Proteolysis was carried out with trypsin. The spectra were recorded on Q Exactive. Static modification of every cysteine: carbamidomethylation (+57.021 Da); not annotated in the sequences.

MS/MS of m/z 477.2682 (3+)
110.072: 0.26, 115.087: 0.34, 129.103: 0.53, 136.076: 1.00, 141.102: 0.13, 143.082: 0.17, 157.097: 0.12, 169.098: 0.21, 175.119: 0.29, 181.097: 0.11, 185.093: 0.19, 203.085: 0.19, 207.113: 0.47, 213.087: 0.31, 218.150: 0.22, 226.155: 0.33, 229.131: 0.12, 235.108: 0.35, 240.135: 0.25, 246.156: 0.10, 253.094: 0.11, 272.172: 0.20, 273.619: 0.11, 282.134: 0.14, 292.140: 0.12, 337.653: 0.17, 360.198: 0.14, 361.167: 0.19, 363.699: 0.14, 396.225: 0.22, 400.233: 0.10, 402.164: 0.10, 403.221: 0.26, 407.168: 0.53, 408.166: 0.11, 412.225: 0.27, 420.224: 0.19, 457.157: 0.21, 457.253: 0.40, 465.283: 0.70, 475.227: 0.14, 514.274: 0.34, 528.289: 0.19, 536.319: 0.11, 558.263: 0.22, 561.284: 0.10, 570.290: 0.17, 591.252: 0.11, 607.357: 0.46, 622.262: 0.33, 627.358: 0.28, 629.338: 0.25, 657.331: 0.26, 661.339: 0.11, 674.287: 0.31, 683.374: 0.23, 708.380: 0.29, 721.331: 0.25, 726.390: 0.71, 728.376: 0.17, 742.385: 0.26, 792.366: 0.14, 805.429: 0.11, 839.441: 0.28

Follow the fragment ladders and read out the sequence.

With m/z 477.2682 and charge 3+, the precursor has a neutral mass of 1428.783 Da.

From a start of water plus a proton (19.018), the y ions read from the C-terminal end:
y1 175.119: +156.101 = R
y2 246.156: +71.037 = A
y3 360.198: +114.042 = N
y4 457.253: +97.055 = P
y5 528.289: +71.036 = A
y6 629.338: +101.049 = T
y7 726.390: +97.052 = P
Delta mass, final y ion to intact peptide (MH+): 703.40 = a stretch of undetermined residues

b ions read from the N-terminal end; the starting point is a proton (1.007):
b2 143.082: +142.075 = possibly A + A
b3 240.135: +97.053 = P
b5 465.283: +225.148 = a gap (could be K + P, in either order)
b6 536.319: +71.036 = A
b7 607.357: +71.038 = A

Given the precursor mass, the b ion at 607.357 and the y ion at 726.390 break bonds that are 97.05 apart: P

These steps get as far as {142.075}P{225.148}AAPPTAPNAR, leaving the gaps open.

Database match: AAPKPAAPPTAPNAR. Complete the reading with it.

AA accounts for the 142.075 gap (calc. 142.074).
KP accounts for the 225.148 gap (calc. 225.148).
Whole peptide: calculated 1428.784 Da, measured 1428.783.

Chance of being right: 0.99
Peaks accounted for: y7 (726.390); b5 (465.283); b7 (607.357); y4 (457.253); a2 (115.087); y7-18 (708.380); y1 (175.119); y8^2+ (412.225); y8-18^2+ (403.221); y6 (629.338); b3 (240.135); y5 (528.289); b2 (143.082); y7^2+ (363.699); y3 (360.198); y4^2+ (229.131); b6 (536.319); y8-18 (805.429); y2 (246.156)
Probable second peptide in the scan: YAVM[Oxidation]DNAR (2+, m/z 478.22): b2 (235.108); y4 (475.227); y5 (622.262); y6 (721.331); y7 (792.366)